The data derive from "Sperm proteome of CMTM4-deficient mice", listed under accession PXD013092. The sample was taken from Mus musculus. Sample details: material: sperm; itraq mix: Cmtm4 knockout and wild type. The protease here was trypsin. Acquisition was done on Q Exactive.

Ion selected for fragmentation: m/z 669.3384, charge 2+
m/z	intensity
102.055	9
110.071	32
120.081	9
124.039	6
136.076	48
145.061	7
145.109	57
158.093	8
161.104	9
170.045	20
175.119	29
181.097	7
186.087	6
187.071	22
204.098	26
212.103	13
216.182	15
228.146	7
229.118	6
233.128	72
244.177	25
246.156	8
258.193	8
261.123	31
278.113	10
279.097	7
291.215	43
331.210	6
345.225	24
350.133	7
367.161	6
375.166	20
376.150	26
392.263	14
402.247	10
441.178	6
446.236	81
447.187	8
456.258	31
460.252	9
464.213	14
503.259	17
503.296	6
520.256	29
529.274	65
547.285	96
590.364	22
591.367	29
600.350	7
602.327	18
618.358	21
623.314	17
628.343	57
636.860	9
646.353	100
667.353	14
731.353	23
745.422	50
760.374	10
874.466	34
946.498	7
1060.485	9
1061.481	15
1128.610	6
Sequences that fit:
- (itraq4)-VSDTVVEPYNA [99%]
Precursor mass error: -0.7 ppm
Share of listed intensity explained: 61%
Bonds covered: 9 of 10
Peak assignments:
y2 +NA 204.098
y3 +Y 367.161
y4 +P 464.213
b1 +(itraq4)-V 244.177
b2 +S 331.210
b3 +D 446.236
b4 +T 547.285
b5 +V 646.353
b6 +V 745.422
b7 +E 874.466
y2-H2O 186.087
y2-NH3 187.071
y3-NH3 350.133
y4-NH3 447.187
b4-H2O 529.274
b5-H2O 628.343
a1 216.182
a5 618.358
VE internal 229.118
PY-CO internal 233.128
PY internal 261.123
YN internal 278.113
PYN internal 375.166
Imm-E 102.055
Imm-Y 136.076
whole tag 145.109